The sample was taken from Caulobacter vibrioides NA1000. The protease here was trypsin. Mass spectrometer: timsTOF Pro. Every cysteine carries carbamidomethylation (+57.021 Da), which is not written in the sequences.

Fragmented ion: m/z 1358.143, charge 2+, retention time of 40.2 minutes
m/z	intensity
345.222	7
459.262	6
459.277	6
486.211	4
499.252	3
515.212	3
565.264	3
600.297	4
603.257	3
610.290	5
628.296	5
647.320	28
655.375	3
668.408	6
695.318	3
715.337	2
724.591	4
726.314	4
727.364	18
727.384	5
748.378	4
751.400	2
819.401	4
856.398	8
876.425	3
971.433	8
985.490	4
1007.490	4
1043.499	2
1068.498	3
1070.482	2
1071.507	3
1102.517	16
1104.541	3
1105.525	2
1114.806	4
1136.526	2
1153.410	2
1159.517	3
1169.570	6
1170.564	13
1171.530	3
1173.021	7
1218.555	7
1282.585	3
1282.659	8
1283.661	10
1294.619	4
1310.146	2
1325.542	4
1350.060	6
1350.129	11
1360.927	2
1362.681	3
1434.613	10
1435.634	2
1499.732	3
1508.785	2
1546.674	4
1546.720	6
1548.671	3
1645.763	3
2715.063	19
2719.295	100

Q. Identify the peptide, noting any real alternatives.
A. AGLEGAEVEDVVLGCGGPEGATGMNVAR
Conf.: high

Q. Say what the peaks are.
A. {"345.222": "y(3) +VAR", "459.262": "y(4) +N", "647.320": "y(6) +GM", "748.378": "y(7) +T", "819.401": "y(8) +A", "876.425": "y(9) +G", "1102.517": "y(11) +PE", "1546.720": "y(16)", "1645.763": "y(17) +V", "499.252": "b(6)", "628.296": "b(7) +E", "727.364": "b(8) +V", "856.398": "b(9) +E", "971.433": "b(10) +D", "1070.482": "b(11) +V", "1169.570": "b(12) +V", "1282.659": "b(13) +L", "1499.732": "b(15) +GC", "610.290": "b(7)-H2O", "600.297": "a(7)", "1283.661": "b(13) iso1"}

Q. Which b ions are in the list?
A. b6, b7, b8, b9, b10, b11, b12, b13 and b15.

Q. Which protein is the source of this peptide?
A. acetyl-CoA C-acyltransferase (CCNA_03575, A0A0H3CFB3), residues 42 to 69.